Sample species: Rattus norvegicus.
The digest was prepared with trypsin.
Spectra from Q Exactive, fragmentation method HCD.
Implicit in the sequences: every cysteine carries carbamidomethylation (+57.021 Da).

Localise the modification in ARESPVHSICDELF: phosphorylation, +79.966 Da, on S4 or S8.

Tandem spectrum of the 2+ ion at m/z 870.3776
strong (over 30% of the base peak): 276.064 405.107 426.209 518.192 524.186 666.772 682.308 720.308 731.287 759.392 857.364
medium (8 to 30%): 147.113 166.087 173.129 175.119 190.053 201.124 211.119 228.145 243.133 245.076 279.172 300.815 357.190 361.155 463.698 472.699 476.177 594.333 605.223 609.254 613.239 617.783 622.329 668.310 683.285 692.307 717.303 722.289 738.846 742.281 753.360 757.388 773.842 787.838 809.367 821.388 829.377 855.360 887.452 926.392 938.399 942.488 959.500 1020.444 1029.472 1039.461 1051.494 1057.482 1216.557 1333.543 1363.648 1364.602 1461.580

The modification must be on S4, not on S8, to fit b(4) at 524.186, b(6) at 720.308 and b(7) at 857.364. The modification lies on S4, hence ARES[Phospho]PVHSICDELF.

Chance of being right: 0.99
Explained peaks:
mz,ion
166.087,y(1)
279.172,y(2)
1020.444,y(8)
1216.557,y(10)
228.145,b(2)
357.190,b(3)
524.186,b(4)
720.308,b(6)
857.364,b(7)
472.699,b(8)²⁺
1057.482,b(9)
609.254,b(10)²⁺
666.772,b(11)²⁺
1461.580,b(12)
731.287,b(12)²⁺
787.838,b(13)²⁺
683.285,y(11)-H2O²⁺
211.119,b(2)-NH3
426.209,b(4)-H3PO4
622.329,b(6)-H3PO4
759.392,b(7)-H3PO4
926.392,b(8)-H2O
463.698,b(8)-H2O²⁺
959.500,b(9)-H3PO4
1039.461,b(9)-H2O
617.783,b(11)-H3PO4²⁺
682.308,b(12)-H3PO4²⁺
722.289,b(12)-H2O²⁺
738.846,b(13)-H3PO4²⁺
692.307,a(6)
821.388,precursor-H3PO4²⁺
173.129,int SI-CO
201.124,int SI
243.133,int EL
245.076,int DE
276.064,int CD
361.155,int SIC
405.107,int CDE
476.177,int SICD
518.192,int ICDE